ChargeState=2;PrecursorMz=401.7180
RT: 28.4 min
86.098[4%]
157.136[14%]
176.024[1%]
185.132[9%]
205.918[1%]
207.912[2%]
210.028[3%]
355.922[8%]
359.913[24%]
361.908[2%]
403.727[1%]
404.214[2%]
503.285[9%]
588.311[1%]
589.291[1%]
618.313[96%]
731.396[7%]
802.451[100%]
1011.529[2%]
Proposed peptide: ALDVQEK
Certainty: 0.98
Molecular formula: C34H59N9O13; Monoisotopic mass: 801.4232 Da; Explained intensity: 49%; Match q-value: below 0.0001; Neutral mass: 801.421 Da; Stretches of unproven order: Q5-K7
Fragment matches: {"immonium L/I": 86.098, "a2": 157.136, "b2": 185.132, "y3": 404.214, "y4": 503.285, "y5": 618.313, "y6": 731.396}

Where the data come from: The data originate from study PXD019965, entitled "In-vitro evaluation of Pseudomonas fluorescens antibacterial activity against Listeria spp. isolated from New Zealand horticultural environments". The analysed material came from Pseudomonas fluorescens. Conditions of this sample: material: cells; medium: BHI broth; time: 24 h growth; extract: whole-cell lysate, tryptic digest. Cleavage enzyme: trypsin. Instrument of acquisition: TripleTOF 6600.